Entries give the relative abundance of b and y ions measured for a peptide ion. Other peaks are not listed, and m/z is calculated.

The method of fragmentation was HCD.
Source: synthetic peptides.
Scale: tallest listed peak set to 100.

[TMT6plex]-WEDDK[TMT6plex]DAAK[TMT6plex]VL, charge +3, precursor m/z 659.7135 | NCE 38
231.170 -- 6 y2;
416.250 -- 11 b1;
545.292 -- 8 b2;
566.806 -- 3 b5++;
588.428 -- 7 y3;
601.897 -- 39 y7++;
624.319 -- 39 b6++;
659.411 -- 100 y8++;
695.356 -- 7 b8++;
716.924 -- 7 y9++;
730.502 -- 22 y5;
775.346 -- 20 b4;
781.445 -- 13 y10++;
873.985 -- 1 b9++;
1247.631 -- 1 b6;
1389.705 -- 1 b8

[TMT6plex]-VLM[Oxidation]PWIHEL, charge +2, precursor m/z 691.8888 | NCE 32
256.147 -- 10 y4++;
261.145 -- 2 y2;
329.239 -- 12 b1;
398.203 -- 100 y3;
442.323 -- 14 b2;
511.287 -- 9 y4;
561.820 -- 62 b7++;
589.358 -- 45 b3;
626.341 -- 44 b8++;
686.411 -- 2 b4;
794.420 -- 5 y6;
872.490 -- 27 b5;
985.574 -- 40 b6;
1122.633 -- 1 b7

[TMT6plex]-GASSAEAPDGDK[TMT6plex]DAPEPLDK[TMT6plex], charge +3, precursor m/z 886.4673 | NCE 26
287.192 -- 2 b1;
358.229 -- 3 b2;
376.276 -- 50 y1;
445.261 -- 4 b3;
464.271 -- 2 y6++;
491.303 -- 4 y2;
532.293 -- 3 b4;
603.330 -- 4 b5;
701.440 -- 26 y4;
732.373 -- 17 b6;
735.932 -- 65 y9++;
772.901 -- 7 b12++;
803.410 -- 24 b7;
821.956 -- 100 y11++;
830.415 -- 88 b13++;
865.934 -- 35 b14++;
879.470 -- 4 y12++;
914.460 -- 3 b15++;
927.535 -- 23 y6;
927.996 -- 21 y13++;
963.515 -- 16 y14++;
978.981 -- 31 b16++;
998.572 -- 39 y7;
1015.489 -- 49 b9;
1028.036 -- 5 y15++;
1063.555 -- 4 y16++;
1084.050 -- 4 b18++;
1107.071 -- 4 y17++;
1113.599 -- 4 y8;
1141.563 -- 47 b19++;
1150.587 -- 7 y18++;
1186.105 -- 2 y19++;
1187.538 -- 24 b11

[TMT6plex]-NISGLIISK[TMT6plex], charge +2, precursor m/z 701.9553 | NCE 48
344.213 -- 100 b1;
376.276 -- 22 y1;
457.297 -- 21 b2;
463.308 -- 25 y2;
544.329 -- 17 b3;
576.392 -- 11 y3;
601.351 -- 38 b4;
689.476 -- 3 y4;
714.435 -- 23 b5;
827.519 -- 6 b6;
859.581 -- 1 y6;
946.613 -- 2 y7

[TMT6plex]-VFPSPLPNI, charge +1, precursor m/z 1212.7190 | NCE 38
246.145 -- 9 y2;
329.239 -- 100 b1;
343.198 -- 49 y3;
456.282 -- 3 y4;
476.307 -- 95 b2;
553.334 -- 4 y5;
573.360 -- 8 b3;
640.366 -- 1 y6;
660.392 -- 33 b4;
737.419 -- 2 y7;
757.445 -- 2 b5;
870.529 -- 10 b6;
884.488 -- 2 y8

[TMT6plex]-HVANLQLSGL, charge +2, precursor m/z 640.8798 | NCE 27
132.102 -- 2 y1;
189.123 -- 4 y2;
276.155 -- 10 y3;
367.229 -- 2 b1;
382.734 -- 11 b5++;
389.239 -- 10 y4;
446.764 -- 100 b6++;
466.298 -- 3 b2;
503.306 -- 49 b7++;
517.298 -- 3 y5;
537.335 -- 4 b3;
546.822 -- 20 b8++;
575.333 -- 9 b9++;
651.378 -- 7 b4;
764.462 -- 14 b5;
892.520 -- 21 b6;
1005.604 -- 8 b7

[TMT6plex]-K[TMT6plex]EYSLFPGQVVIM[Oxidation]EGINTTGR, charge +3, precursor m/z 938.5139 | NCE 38
175.119 -- 12 y1;
232.140 -- 6 y2;
294.218 -- 2 b1++;
333.188 -- 8 y3;
358.739 -- 16 b2++;
434.236 -- 8 y4;
440.271 -- 19 b3++;
483.787 -- 97 b4++;
540.329 -- 100 b5++;
548.279 -- 11 y5;
587.428 -- 12 b1;
613.863 -- 94 b6++;
661.363 -- 6 y6;
662.389 -- 6 b7++;
690.900 -- 22 b8++;
716.471 -- 12 b2;
718.384 -- 36 y7;
754.929 -- 44 b9++;
794.412 -- 2 y15++;
804.464 -- 18 b10++;
847.427 -- 21 y8;
853.998 -- 5 b11++;
879.534 -- 11 b3;
966.566 -- 28 b4;
994.462 -- 9 y9;
1079.650 -- 35 b5;
1107.546 -- 10 y10;
1206.615 -- 8 y11;
1226.719 -- 36 b6;
1305.683 -- 2 y12;
1380.793 -- 4 b8;
1508.851 -- 3 b9;
1587.816 -- 2 y15

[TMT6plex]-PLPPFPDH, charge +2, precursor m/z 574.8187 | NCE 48
156.077 -- 78 y1;
271.104 -- 16 y2;
327.223 -- 5 b1;
368.156 -- 8 y3;
440.307 -- 100 b2;
515.225 -- 1 y4;
537.360 -- 4 b3;
709.330 -- 1 y6

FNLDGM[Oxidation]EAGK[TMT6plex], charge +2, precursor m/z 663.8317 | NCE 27
262.119 -- 89 b2;
375.203 -- 19 b3;
376.276 -- 18 y1;
390.710 -- 2 y5++;
419.221 -- 6 y6++;
433.297 -- 100 y2;
476.734 -- 4 y7++;
490.230 -- 23 b4;
504.334 -- 85 y3;
533.276 -- 50 y8++;
547.251 -- 4 b5;
590.297 -- 9 y9++;
633.377 -- 68 y4;
694.286 -- 9 b6;
780.412 -- 15 y5;
823.329 -- 7 b7;
837.434 -- 47 y6;
894.366 -- 8 b8;
952.461 -- 46 y7;
1065.545 -- 10 y8

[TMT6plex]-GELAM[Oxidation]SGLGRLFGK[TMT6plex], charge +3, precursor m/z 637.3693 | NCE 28
287.192 -- 13 b1;
376.276 -- 48 y1;
416.234 -- 45 b2;
425.279 -- 6 y5++;
433.297 -- 81 y2;
529.318 -- 19 b3;
538.843 -- 55 y8++;
580.366 -- 77 y3;
582.359 -- 29 y9++;
600.355 -- 19 b4;
609.329 -- 100 b10++;
655.876 -- 10 y10++;
691.395 -- 19 y11++;
693.450 -- 61 y4;
747.937 -- 32 y12++;
767.916 -- 10 b13++;
812.458 -- 10 y13++;
891.444 -- 16 b7

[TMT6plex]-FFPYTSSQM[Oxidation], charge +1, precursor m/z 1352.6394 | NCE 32
166.053 -- 1 y1;
294.112 -- 2 y2;
377.239 -- 60 b1;
381.144 -- 2 y3;
524.307 -- 100 b2;
569.224 -- 2 y5;
621.360 -- 10 b3;
784.423 -- 33 b4;
829.340 -- 9 y7;
885.471 -- 29 b5;
972.503 -- 19 b6;
976.408 -- 4 y8;
1059.535 -- 15 b7;
1187.593 -- 14 b8

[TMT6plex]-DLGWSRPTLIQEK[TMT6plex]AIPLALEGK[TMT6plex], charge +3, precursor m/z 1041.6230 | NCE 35
345.197 -- 36 b1;
376.276 -- 64 y1;
433.297 -- 49 y2;
458.281 -- 7 b2;
478.803 -- 4 y7++;
515.303 -- 6 b3;
562.340 -- 25 y3;
675.424 -- 22 y4;
701.382 -- 5 b4;
746.461 -- 20 y5;
749.492 -- 10 y10++;
814.013 -- 6 y11++;
859.545 -- 7 y6;
878.043 -- 7 y12++;
934.585 -- 7 y13++;
944.515 -- 10 b6;
956.598 -- 100 y7;
992.075 -- 43 b13++;
1027.594 -- 67 b14++;
1069.682 -- 15 y8;
1084.136 -- 52 b15++;
1090.177 -- 8 y16++;
1140.719 -- 7 y9;
1189.204 -- 6 b17++;
1224.723 -- 9 b18++;
1389.836 -- 5 y21++

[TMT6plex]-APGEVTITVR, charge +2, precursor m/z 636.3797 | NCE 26
175.119 -- 20 y1;
274.187 -- 2 y2;
301.207 -- 75 b1;
375.235 -- 2 y3;
486.280 -- 7 y9++;
584.324 -- 7 b4;
683.393 -- 5 b5;
688.435 -- 9 y6;
784.440 -- 6 b6;
874.499 -- 3 y8;
897.524 -- 9 b7;
971.552 -- 100 y9;
998.572 -- 9 b8;
1097.640 -- 8 b9

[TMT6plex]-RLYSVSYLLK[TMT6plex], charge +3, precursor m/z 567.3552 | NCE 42
193.639 -- 9 b1++;
250.181 -- 2 b2++;
331.713 -- 5 b3++;
375.229 -- 24 b4++;
376.276 -- 94 y1;
386.271 -- 9 b1;
424.763 -- 12 b5++;
468.279 -- 41 b6++;
489.360 -- 100 y2;
499.355 -- 3 b2;
549.811 -- 18 b7++;
602.444 -- 35 y3;
606.353 -- 5 b8++;
662.419 -- 2 b3;
662.895 -- 1 b9++;
749.451 -- 7 b4;
765.507 -- 9 y4;
848.519 -- 4 b5;
852.539 -- 9 y5;
935.551 -- 13 b6;
951.608 -- 1 y6;
1098.615 -- 8 b7;
1211.699 -- 3 b8